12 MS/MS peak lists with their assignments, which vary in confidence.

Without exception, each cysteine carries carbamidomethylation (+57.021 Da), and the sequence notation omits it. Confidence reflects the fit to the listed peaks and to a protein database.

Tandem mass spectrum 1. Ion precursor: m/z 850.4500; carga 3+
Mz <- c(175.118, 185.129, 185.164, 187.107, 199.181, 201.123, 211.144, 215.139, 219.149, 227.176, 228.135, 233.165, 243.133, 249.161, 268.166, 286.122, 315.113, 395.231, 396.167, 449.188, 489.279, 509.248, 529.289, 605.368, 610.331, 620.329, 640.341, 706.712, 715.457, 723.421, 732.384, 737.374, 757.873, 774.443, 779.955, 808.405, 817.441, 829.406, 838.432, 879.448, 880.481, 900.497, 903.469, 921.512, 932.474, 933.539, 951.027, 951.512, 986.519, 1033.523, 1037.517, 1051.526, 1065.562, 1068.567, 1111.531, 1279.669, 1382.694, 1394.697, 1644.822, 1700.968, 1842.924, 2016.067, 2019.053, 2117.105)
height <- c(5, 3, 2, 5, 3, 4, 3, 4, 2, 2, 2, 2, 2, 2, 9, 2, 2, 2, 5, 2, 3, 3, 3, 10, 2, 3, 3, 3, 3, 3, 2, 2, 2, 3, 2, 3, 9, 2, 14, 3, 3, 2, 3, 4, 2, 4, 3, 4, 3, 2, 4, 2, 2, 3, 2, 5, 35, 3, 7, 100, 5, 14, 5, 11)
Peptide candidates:
#1 VSVFPYLVHIDPEVHPDPLTFK: probable
Elemental formula: C123H181N27O32
Calculated mass: 2548.3366 Da
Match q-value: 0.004
Order not shown by the fragments: V1-S2, V3-F4, P5-V8, H9-I10, P12-H15, P16-D17, P18-L19, T20-K22
Annotation: 187.11 b2, 268.17 b3-H2O, 395.23 y3, 605.37 y5, 640.34 y11++, 817.44 y7, 1279.67 y11, 1394.70 y12, 1644.82 y14, 2117.11 y18

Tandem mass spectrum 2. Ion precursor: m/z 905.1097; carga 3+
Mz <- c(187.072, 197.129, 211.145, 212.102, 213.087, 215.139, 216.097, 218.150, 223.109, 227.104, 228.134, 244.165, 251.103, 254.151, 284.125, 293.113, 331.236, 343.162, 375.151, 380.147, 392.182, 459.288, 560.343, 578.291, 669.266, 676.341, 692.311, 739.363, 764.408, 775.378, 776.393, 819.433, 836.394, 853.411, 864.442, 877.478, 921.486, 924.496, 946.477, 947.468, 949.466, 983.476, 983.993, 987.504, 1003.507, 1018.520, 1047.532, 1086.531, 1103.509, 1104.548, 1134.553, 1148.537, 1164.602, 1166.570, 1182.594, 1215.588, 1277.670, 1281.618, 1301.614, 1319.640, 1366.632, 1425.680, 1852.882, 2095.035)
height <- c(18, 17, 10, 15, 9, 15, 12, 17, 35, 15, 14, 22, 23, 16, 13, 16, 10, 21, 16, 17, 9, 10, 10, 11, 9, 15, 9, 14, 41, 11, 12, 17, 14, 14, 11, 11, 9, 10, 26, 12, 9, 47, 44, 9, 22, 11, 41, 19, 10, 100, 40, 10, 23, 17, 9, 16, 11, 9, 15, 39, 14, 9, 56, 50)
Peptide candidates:
#1 STGEPVSVFVYEVSQGTEEQTQLAK: probable
Elemental formula: C118H185N29O44
Calculated mass: 2712.3130 Da
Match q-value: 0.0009
Order not shown by the fragments: S1-E4, P5-V10, E12-V13, S14-Q15, E18-Q20, A24-K25
Annotation: 218.15 y2, 284.13 int GEP, 331.24 y3, 375.15 b4, 392.18 int VYE, 459.29 y4, 560.34 y5, 739.36 b8-H2O, 946.48 y8, 1003.51 b10, 1047.53 y9, 1086.53 y10-H2O, 1104.55 y10, 1166.57 b11, 1215.59 y11-NH3, 1301.61 y12-H2O, 1319.64 y12

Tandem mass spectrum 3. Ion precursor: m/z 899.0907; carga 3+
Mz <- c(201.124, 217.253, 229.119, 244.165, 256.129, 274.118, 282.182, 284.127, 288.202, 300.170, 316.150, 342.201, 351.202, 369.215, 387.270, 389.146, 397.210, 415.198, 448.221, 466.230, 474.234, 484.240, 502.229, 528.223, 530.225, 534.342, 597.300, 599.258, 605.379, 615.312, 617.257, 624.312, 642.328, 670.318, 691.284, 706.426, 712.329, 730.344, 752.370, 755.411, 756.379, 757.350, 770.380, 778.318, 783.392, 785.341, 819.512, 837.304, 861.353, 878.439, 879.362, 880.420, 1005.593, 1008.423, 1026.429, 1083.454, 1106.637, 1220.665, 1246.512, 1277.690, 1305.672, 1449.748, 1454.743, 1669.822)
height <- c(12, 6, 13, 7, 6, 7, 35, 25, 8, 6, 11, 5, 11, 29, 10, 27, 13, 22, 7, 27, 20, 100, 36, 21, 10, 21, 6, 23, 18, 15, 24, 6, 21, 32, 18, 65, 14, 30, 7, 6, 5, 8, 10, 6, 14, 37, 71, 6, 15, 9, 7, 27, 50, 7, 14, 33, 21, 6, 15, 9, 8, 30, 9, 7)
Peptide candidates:
#1 HFDGAYSTFGYGDGNTWLTAFVLR: secure
Elemental formula: C126H171N31O36
Calculated mass: 2694.2503 Da
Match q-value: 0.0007
Order not shown by the fragments: H1-A5, G12-D13, L23-R24
Annotation: 288.20 y2, 387.27 y3, 528.22 b5, 534.34 y4, 605.38 y5, 691.28 b6, 706.43 y6, 778.32 b7, 819.51 y7, 861.35 b8-H2O, 879.36 b8, 1005.59 y8, 1008.42 b9-H2O, 1026.43 b9, 1083.45 b10, 1106.64 y9, 1220.67 y10, 1246.51 b11, 1277.69 y11, 1449.75 y13, 1669.82 y15

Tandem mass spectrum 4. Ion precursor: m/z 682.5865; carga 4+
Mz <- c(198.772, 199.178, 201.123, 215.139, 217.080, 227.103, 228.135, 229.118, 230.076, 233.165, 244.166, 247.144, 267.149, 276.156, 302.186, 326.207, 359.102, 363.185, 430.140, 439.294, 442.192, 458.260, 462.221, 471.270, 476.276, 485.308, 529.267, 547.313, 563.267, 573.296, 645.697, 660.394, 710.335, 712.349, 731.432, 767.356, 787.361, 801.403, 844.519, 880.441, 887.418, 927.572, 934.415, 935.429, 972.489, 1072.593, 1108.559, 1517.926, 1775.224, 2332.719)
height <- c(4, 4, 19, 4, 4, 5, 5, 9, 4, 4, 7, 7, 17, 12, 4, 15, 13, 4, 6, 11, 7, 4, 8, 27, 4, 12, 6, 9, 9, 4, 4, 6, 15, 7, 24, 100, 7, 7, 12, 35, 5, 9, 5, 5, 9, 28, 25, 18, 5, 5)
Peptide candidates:
#1 SINDVEEFIATDTAIDILGFTADEK: probable
Elemental formula: C120H187N27O45
Calculated mass: 2726.3174 Da
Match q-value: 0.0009
Order not shown by the fragments: S1-I2, N3-V5, E6-F8, I9-I15, D16-I17, A22-D23, E24-K25
Annotation: 201.12 b2, 217.08 int TD, 228.14 int IN, 229.12 int VE, 230.08 int ND, 276.16 y2, 462.22 y4, 529.27 b5, 563.27 y5, 710.34 y6, 767.36 y7, 880.44 y8, 934.42 b8, 1108.56 y10

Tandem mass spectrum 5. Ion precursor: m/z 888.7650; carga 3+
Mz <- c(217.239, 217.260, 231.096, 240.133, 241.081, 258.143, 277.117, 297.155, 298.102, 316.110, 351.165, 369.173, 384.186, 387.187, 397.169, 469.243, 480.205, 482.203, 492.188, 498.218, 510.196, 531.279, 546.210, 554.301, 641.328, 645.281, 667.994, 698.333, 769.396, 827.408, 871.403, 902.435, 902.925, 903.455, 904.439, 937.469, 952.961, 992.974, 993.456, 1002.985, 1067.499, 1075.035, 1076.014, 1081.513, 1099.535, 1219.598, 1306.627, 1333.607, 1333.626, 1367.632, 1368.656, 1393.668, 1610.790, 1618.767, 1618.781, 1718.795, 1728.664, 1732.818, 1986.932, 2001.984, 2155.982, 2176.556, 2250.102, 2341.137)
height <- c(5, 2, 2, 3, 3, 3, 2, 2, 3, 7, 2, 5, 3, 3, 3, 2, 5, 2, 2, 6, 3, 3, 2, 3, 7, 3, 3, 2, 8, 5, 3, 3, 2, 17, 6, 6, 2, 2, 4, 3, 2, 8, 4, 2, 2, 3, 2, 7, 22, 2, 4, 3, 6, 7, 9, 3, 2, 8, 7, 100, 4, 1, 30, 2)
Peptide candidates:
#1 EEGVTFPTANPQSSSTKPSSTPATSR: probable
Elemental formula: C111H178N32O44
Calculated mass: 2663.2675 Da
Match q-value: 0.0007
Order not shown by the fragments: E1-G3, P11-Q12, S15-K17, P18-T21, P22-R26
Annotation: 231.10 a2, 240.13 int GVT-H2O, 241.08 b2-H2O, 258.14 int GVT, 298.10 b3-H2O, 316.11 b3, 384.19 int PTAN, 397.17 b4-H2O, 498.22 b5-H2O, 531.28 y5, 645.28 b6-H2O, 902.44 y18++, 903.46 y9, 952.96 y19++, 992.97 y20-NH3++, 1067.50 b21++, 1075.04 y21++, 1219.60 y12, 1306.63 y13, 1393.67 y14, 1618.78 y16, 1732.82 y17, 2001.98 y20, 2250.10 y22

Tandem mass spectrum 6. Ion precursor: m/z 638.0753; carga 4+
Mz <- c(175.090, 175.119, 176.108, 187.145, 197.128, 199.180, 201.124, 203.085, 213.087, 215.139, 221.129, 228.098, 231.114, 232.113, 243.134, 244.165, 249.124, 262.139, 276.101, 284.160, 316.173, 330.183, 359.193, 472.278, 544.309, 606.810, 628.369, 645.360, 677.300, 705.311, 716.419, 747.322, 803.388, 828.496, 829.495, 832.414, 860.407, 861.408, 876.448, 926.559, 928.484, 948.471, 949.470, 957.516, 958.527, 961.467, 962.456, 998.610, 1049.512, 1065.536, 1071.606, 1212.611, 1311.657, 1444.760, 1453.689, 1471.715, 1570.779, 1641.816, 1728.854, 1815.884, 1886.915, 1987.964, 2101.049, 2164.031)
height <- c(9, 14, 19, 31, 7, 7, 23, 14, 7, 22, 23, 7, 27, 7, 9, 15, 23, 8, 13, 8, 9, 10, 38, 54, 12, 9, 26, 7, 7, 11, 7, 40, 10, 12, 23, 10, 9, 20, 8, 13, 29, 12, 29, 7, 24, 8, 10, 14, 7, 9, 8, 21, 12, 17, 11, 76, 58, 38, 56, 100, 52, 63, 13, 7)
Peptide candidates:
#1 FTVTLTASSAVCVFHGAQQGKPDK: secure
Elemental formula: C112H177N31O35S
Calculated mass: 2548.2744 Da
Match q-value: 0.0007
Order not shown by the fragments: F1-T2, V3-T4, C12-V13, G16-Q19, G20-K21, D23-K24
Annotation: 187.15 int TL-CO, 197.13 int TL-H2O, 201.12 int TV, 213.09 int PD, 215.14 int TL, 221.13 a2, 231.11 b2-H2O, 249.12 b2, 262.14 y2, 330.18 b3-H2O, 359.19 y3, 544.31 y5, 606.81 y11++, 645.36 b6-H2O, 928.48 y9, 1065.54 y10, 1212.61 y11, 1453.69 y13-H2O, 1471.72 y13, 1570.78 y14, 1641.82 y15, 1728.85 y16, 1815.88 y17, 1886.92 y18, 1987.96 y19, 2101.05 y20

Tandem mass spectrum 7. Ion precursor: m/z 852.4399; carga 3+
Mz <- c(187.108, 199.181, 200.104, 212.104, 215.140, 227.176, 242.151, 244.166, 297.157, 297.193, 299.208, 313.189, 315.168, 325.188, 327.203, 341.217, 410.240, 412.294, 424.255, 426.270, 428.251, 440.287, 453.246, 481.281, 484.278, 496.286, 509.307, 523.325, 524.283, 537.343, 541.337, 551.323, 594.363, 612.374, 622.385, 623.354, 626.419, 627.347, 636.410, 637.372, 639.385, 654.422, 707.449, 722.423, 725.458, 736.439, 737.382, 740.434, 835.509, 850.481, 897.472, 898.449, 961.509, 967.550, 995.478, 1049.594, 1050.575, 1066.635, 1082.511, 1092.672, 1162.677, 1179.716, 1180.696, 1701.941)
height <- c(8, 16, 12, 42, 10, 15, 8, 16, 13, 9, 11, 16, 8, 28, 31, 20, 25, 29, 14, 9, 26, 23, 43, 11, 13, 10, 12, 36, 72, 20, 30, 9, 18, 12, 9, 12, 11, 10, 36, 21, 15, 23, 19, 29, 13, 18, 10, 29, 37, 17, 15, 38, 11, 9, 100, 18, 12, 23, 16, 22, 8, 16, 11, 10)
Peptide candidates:
#1 IGDVVLPGDLLFSFSPPEAGDANPK: uncertain
Annotation: 244.17 y2, 484.28 b5, 995.48 y10, 1082.51 y11

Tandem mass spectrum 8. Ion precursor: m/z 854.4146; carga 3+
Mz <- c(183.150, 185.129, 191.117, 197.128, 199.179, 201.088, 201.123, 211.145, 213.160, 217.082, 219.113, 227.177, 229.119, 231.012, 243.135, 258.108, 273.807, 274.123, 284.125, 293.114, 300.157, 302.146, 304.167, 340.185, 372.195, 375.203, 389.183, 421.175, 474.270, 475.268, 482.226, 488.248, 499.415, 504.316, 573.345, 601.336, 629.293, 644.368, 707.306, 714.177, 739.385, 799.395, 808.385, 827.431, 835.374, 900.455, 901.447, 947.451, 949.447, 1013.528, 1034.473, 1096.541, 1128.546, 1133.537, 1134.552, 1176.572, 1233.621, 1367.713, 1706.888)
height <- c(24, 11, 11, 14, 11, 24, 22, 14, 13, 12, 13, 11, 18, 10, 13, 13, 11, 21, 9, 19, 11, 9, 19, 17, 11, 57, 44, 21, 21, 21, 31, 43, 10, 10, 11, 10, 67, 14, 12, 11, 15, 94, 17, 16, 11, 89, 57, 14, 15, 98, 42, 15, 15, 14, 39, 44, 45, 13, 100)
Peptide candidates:
#1 AFYNDILGAYEQYITGLFGYDK: probable
Elemental formula: C122H169N25O36
Calculated mass: 2560.2162 Da
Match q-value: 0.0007
Order not shown by the fragments: A1-F2, Y3-Y10, E11-Q12, G16-L17, G19-K22
Annotation: 191.12 a2, 219.11 b2, 375.20 int GLFG, 421.18 int YEQ, 482.23 y4, 629.29 y5, 707.31 b6-NH3, 799.40 y7, 900.46 y8, 947.45 b9-H2O, 1013.53 y9, 1128.55 b10, 1176.57 y10

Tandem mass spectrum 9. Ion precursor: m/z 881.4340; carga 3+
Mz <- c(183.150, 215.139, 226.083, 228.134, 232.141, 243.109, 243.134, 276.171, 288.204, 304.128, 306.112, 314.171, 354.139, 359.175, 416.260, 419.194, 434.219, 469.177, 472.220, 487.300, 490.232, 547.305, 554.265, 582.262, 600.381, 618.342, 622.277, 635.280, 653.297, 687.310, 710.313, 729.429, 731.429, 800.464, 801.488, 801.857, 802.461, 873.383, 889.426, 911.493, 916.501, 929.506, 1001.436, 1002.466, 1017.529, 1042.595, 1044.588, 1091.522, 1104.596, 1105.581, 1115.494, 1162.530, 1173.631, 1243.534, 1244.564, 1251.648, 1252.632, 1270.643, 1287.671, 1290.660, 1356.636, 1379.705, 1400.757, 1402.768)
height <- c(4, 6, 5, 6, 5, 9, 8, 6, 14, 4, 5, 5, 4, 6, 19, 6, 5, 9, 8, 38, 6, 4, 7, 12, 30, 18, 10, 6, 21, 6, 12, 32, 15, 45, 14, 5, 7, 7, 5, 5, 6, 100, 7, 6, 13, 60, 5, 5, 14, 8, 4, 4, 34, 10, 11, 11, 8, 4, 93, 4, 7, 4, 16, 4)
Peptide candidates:
#1 FKPDMTLEEATQFSTNALALAMGR: probable
Elemental formula: C115H184N30O37S2
Calculated mass: 2641.2880 Da
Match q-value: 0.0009
Order not shown by the fragments: F1-K2, P3-E9, S14-T15, A21-M22, G23-R24
Annotation: 232.14 y2, 276.17 b2, 434.22 y4, 547.31 y5, 618.34 y6, 731.43 y7, 802.46 y8, 916.50 y9, 1091.52 b9, 1104.60 y11, 1162.53 b10, 1251.65 y12, 1379.71 y13

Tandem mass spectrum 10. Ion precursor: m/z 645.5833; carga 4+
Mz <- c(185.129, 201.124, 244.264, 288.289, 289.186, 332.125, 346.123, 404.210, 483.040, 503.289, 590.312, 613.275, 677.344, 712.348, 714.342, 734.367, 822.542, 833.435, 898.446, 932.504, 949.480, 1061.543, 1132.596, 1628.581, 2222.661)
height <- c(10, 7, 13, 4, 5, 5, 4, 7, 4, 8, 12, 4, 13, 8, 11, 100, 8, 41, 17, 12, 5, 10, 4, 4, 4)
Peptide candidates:
#1 ALSEETVVSVLSTMAEVVGSSVDAAK: probable
Elemental formula: C109H187N27O42S
Calculated mass: 2578.3048 Da
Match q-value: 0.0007
Order not shown by the fragments: A1-L2, S3-M14, A24-K26
Annotation: 185.13 b2, 201.12 y2-NH3, 289.19 y3, 332.13 int MAE, 346.12 int SEE, 404.21 y4, 503.29 y5, 590.31 y6, 613.28 b6-H2O, 677.34 y7, 712.35 b7-H2O, 734.37 y8, 833.44 y9, 898.45 b9-H2O, 932.50 y10, 1061.54 y11, 1132.60 y12

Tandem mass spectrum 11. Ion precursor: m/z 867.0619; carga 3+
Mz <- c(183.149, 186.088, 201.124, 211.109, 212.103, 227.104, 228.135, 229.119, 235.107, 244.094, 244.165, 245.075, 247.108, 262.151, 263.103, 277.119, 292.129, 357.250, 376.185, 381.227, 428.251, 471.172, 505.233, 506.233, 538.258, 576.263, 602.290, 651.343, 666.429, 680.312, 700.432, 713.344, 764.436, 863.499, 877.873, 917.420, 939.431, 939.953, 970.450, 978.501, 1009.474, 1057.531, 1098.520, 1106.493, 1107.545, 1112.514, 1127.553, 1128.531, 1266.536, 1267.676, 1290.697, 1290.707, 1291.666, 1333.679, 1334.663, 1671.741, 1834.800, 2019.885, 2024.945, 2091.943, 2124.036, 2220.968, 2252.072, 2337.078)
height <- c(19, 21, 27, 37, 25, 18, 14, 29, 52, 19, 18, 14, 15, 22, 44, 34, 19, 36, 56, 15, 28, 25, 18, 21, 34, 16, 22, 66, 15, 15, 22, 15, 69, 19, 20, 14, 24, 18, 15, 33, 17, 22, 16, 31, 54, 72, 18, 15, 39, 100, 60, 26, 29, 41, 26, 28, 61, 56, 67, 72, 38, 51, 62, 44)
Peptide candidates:
#1 DFLSCRPTECPEEDVLLFESR: probable
Elemental formula: C111H171N29O39S2
Calculated mass: 2598.1730 Da
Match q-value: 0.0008
Order not shown by the fragments: D1-F2, S4-E9, P11-D14, F18-E19, S20-R21
Annotation: 235.11 a2, 262.15 y2, 263.10 b2, 376.19 b3, 471.17 int PEED, 538.26 y4, 651.34 y5, 764.44 y6, 863.50 y7, 1106.49 b9, 1112.51 y18++, 1266.54 b10, 1333.68 y11, 2337.08 y19

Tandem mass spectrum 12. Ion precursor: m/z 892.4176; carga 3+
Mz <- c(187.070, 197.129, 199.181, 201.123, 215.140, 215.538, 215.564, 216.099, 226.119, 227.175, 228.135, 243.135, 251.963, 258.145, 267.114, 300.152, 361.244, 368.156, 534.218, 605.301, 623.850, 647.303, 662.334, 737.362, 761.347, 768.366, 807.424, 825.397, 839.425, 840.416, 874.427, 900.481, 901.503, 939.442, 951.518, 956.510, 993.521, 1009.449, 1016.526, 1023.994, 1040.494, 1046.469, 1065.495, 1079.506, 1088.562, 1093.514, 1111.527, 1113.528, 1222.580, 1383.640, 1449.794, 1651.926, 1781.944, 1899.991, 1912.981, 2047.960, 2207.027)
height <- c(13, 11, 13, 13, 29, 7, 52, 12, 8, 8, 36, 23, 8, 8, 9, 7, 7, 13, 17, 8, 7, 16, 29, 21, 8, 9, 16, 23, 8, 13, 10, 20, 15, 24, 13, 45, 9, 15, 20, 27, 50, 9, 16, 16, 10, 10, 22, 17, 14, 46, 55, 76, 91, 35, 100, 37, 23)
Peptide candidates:
#1 EILENWNM(ox)FVGSQATNYGEDLTK: probable
Elemental formula: C117H175N29O41S
Calculated mass: 2674.2221 Da
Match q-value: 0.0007
Order not shown by the fragments: E1-I2, L3-M8, F9-V10, G11-Q13, G18-D20, L21-K23
Annotation: 215.14 a2, 243.14 b2, 361.24 y3, 662.33 y6, 768.37 b6-NH3, 825.40 y7, 939.44 y8, 1040.49 y9, 1046.47 b8, 1093.51 y10-H2O, 1111.53 y10, 1383.64 y13

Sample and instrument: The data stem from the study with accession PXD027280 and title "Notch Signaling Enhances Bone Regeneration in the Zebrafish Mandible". Taxon: Danio rerio. The study asks how Notch signaling affects bone regeneration after mandibular injury in zebrafish, using pharmacological Notch inhibition and conditional transgenic Notch stimulation. Proteomics of the regenerating mandible tissue was used to examine how Notch shapes the metabolic landscape of the callus. Homogenized mandible tissue protein (200 µg) digested by FASP with LysC and trypsin, C18 desalted; nanoUPLC 180 min reversed-phase gradient on Q Exactive HF, positive ESI, Top15 data-dependent HCD. Proteins were subjected to digestion with trypsin. Mass spectrometer: Q Exactive HF. Charge deconvolution was applied to those fragments whose charge was readable.